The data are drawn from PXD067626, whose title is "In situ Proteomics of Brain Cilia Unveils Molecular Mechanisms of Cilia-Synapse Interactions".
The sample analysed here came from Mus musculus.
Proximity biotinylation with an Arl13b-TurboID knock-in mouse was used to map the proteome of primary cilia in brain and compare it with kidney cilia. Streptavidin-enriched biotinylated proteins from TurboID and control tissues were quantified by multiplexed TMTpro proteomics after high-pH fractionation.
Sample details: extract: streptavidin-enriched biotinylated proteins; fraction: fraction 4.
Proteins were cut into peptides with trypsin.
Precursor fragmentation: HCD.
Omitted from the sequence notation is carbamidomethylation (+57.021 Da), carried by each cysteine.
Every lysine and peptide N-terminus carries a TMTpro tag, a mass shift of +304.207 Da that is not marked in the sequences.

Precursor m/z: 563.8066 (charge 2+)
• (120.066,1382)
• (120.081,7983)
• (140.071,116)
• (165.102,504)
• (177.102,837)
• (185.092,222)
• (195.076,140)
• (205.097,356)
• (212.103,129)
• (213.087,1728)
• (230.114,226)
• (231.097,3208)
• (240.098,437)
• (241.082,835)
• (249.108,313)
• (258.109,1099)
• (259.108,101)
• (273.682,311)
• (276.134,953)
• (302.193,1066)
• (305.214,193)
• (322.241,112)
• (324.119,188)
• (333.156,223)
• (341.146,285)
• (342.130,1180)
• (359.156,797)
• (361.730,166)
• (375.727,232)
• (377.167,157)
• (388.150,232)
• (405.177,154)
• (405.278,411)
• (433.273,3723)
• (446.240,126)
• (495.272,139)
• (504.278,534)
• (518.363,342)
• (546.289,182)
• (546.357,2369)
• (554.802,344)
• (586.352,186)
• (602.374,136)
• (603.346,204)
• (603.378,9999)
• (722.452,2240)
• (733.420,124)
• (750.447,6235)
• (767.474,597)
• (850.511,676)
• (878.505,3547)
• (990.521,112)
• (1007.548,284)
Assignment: QLGFQET
Conf.: confident
Other contenders: none
Modifications: only the fixed ones
Elemental formula: C44[13C]7H80N10[15N]2O16
Precursor error: -0.4 ppm
Bonds covered: 6 of 6
Protein: GTPase-activating protein and VPS9 domain-containing protein 1 (Gapvd1, Q6PAR5)
Location: 88-94
Residues the ladder does not order: none
Peak assignments: y1 = 120.066, Imm-F = 120.081, int GF-CO = 177.102, int GF = 205.097, int QE-CO = 230.114, y2-H2O = 231.097, int QE-H2O = 240.098, y2 = 249.108, int QE = 258.109, int FQ = 276.134, cleaved tag = 305.214, int GFQ = 333.156, y3-H2O = 359.156, y3 = 377.167, int FQE = 405.177, a1 = 405.278, b1 = 433.273, int LGFQ = 446.240, a2 = 518.363, b2 = 546.357, precursor-H2O^2+ = 554.802, b3-NH3 = 586.352, b3 = 603.378, a4 = 722.452, b4-NH3 = 733.420, b4 = 750.447, a5 = 850.511, b5 = 878.505, b6-NH3 = 990.521, b6 = 1007.548